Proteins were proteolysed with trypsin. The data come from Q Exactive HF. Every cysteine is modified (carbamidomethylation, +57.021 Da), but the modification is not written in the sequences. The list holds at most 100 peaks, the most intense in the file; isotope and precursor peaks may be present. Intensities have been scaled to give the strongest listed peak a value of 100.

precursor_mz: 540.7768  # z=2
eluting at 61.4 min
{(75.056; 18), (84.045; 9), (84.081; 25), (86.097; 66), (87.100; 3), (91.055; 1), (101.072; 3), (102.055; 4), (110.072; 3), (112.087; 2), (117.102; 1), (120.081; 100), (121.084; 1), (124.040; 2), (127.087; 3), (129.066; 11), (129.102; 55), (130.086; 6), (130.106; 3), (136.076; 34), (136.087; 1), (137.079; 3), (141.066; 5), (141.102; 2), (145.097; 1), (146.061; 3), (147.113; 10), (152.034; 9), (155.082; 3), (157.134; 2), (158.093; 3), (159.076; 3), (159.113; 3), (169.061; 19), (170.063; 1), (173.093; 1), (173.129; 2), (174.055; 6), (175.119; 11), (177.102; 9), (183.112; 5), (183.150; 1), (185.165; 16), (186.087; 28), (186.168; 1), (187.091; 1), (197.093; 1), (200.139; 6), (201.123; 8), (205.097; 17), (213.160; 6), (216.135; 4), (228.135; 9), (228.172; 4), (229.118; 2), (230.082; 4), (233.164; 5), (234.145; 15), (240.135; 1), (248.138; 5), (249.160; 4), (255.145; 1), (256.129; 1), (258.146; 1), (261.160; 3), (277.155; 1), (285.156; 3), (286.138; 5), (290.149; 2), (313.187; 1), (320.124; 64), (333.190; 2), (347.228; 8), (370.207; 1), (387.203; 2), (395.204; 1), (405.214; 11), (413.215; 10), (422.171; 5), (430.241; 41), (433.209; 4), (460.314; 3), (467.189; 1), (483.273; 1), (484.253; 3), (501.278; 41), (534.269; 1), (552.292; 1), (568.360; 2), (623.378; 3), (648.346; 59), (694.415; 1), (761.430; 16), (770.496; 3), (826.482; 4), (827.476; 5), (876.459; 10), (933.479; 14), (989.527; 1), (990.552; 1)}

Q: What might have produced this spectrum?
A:
* FGDLFAPGTR (prob. 0.99)

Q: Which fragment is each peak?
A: immonium L/I 86.097 | immonium L/I+i 87.100 | immonium R-NH3 112.087 | immonium F 120.081 | immonium F+i 121.084 | int PG-CO 127.087 | int GT-H2O 141.066 | int PG 155.082 | y1-NH3 158.093 | int GT 159.076 | y1 175.119 | a2 177.102 | int DL-CO 201.123 | b2 205.097 | int DL 229.118 | int LF-CO 233.164 | int PGT 256.129 | int LF 261.160 | int GDL 286.138 | b3 320.124 | y3 333.190 | a4 405.214 | y4-NH3 413.215 | y4 430.241 | b4 433.209 | y5-H2O 483.273 | y5-NH3 484.253 | y5 501.278 | y6 648.346 | y7 761.430 | y8 876.459 | y9 933.479

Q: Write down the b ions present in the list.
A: b2, b3 and b4.